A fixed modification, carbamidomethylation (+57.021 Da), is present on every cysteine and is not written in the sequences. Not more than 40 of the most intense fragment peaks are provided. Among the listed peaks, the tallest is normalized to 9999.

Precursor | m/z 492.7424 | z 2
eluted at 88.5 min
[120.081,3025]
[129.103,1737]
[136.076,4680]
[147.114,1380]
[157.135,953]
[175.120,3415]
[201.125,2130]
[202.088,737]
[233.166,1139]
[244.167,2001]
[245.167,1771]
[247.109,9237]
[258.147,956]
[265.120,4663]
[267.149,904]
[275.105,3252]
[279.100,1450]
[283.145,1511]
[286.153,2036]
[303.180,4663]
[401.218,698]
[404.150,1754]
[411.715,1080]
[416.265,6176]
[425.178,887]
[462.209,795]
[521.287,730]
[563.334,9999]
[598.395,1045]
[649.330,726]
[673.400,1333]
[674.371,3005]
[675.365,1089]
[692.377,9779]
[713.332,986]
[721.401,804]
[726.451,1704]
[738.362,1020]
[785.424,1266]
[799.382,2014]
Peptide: EYEFLQR [firm, 99%]
Modifications: none | Matched intensity: 57% | Bonds covered: 5 of 6 | Protein match: J domain-containing protein (dnj-9, P91243) | Position in protein: 118-124 | Protein's organism: Caenorhabditis elegans | Neutral mass: 983.470 Da
Peak assignments: immonium F = 120.08, immonium Y = 136.08, y1 = 175.12, a2 = 265.12, b2-H2O = 275.11, y2-NH3 = 286.15, y2 = 303.18, b3-H2O = 404.15, y3 = 416.27, y4 = 563.33, y5-H2O = 674.37, y5 = 692.38

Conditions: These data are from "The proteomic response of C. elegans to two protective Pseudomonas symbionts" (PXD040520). Sample from Caenorhabditis elegans. Recorded for this sample: material: whole body; genotype: wild type; treatment: Pseudomonas lurida MYb11; time: 12 h post L4 (young adult); medium: peptone-free medium plates. Digested with trypsin. Spectra from Orbitrap Fusion Lumos, fragmentation method HCD.